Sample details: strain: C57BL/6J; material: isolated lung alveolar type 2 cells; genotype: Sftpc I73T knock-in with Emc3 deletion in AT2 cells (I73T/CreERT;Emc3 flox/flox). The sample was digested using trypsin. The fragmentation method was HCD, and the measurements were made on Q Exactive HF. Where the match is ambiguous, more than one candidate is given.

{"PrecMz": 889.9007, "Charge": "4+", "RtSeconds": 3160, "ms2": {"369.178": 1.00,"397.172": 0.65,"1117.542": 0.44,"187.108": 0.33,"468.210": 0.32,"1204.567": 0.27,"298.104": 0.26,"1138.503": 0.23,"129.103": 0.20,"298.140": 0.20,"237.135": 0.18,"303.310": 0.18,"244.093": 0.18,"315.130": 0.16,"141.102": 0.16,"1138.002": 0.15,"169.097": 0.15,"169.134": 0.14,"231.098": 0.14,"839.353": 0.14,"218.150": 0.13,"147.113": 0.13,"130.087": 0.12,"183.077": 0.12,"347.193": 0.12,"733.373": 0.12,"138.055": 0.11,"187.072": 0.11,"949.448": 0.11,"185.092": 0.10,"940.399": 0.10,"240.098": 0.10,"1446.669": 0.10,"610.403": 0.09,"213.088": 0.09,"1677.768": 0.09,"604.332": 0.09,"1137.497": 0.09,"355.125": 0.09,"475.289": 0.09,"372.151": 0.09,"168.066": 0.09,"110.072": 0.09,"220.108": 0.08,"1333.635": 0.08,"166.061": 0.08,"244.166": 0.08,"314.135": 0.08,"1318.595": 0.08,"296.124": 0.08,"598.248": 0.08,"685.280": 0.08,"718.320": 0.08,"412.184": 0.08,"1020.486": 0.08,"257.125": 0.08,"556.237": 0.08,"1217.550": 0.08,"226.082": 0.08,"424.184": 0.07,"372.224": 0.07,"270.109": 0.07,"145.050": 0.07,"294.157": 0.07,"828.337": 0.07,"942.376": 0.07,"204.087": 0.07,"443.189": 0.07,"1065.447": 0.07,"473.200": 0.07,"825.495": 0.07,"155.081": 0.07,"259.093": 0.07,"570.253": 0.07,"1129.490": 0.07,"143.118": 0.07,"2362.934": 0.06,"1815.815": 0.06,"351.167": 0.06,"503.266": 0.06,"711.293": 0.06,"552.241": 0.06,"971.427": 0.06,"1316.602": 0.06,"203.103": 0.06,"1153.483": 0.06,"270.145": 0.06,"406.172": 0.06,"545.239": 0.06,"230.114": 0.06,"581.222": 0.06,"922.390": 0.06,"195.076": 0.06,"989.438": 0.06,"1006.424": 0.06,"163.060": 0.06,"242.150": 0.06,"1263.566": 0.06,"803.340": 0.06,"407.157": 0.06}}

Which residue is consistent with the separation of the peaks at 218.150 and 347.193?
Gap 129.043: glutamate (E), residue mass 129.043.

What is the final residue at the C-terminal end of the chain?
K = lysine.

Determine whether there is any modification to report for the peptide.
Yes, list cyclisation to pyroglutamate on the N-terminus.

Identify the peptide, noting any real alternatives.
[-17.0265]-QADVADQQTTELPAENGETENQSPASEEEKEAK
Reliability: 99%

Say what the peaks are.
| m/z | ion |
|---|---|
| 147.11 | y1 |
| 218.15 | y2 |
| 347.19 | y3 |
| 475.29 | y4 |
| 604.33 | y5 |
| 733.37 | y6 |
| 949.45 | y8 |
| 1020.49 | y9 |
| 1117.54 | y10 |
| 1204.57 | y11 |
| 1446.67 | y13 |
| 1137.50 | y21²⁺ |
| 183.08 | b2 |
| 298.10 | b3 |
| 397.17 | b4 |
| 468.21 | b5 |
| 711.29 | b7 |
| 839.35 | b8 |
| 940.40 | b9 |
| 129.10 | y1-H2O |
| 130.09 | y1-NH3 |
| 294.16 | y5-NH3²⁺ |
| 922.39 | b9-H2O |
| 155.08 | a2 |
| 270.11 | a3 |
| 369.18 | a4 |
| 298.14 | int PAE |
| 315.13 | int ADQ |
| 372.15 | int DQQ |
| 412.18 | int PAEN |
| 443.19 | int ADQQ |
| 473.20 | int DQQT |
| 598.25 | int PAENGE |
| 1138.00 | y21²⁺ 13C |
| 1138.50 | y21²⁺ 13C2 |

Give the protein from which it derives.
Non-histone chromosomal protein HMG-14 (Hmgn1, P18608), residues 62 to 94.

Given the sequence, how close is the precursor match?
Theoretical m/z = 889.8975, thus error = +3.6 ppm.